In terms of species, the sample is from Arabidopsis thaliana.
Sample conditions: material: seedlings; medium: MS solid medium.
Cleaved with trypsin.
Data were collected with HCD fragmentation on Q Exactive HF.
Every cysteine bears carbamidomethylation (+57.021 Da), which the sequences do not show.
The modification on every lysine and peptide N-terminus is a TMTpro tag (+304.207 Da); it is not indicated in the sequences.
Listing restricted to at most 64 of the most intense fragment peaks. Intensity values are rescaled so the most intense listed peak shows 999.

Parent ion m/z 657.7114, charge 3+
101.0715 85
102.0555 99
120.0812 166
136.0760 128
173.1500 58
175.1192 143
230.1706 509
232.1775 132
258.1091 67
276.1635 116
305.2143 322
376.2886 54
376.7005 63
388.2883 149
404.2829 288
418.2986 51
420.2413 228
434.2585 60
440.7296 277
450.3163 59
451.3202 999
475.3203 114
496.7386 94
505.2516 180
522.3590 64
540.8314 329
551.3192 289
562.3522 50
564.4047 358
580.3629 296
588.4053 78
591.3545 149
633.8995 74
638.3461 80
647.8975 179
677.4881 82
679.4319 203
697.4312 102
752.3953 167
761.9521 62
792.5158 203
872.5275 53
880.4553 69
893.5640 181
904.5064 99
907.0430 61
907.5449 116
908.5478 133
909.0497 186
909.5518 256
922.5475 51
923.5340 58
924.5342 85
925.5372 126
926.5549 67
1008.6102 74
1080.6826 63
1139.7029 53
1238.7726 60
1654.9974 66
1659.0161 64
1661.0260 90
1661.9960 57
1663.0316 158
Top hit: VM(+15.99)SNQEAVDLIK 99%
Precursor error: +6.1 ppm
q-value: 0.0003
Stretches of unproven order: E6-V8
Fragment matches: 451.3202 (y(1)+) | 564.4047 (y(2)+) | 305.2143 (tag ion) | 551.3192 (b(2)+) | 404.2829 (b(1)+) | 792.5158 (y(4)+) | 752.3953 (b(4)+) | 102.0555 (immonium E) | 101.0715 (immonium Q) | 677.4881 (y(3)+) | 638.3461 (b(3)+) | 880.4553 (b(5)+) | 376.2886 (a(1)+)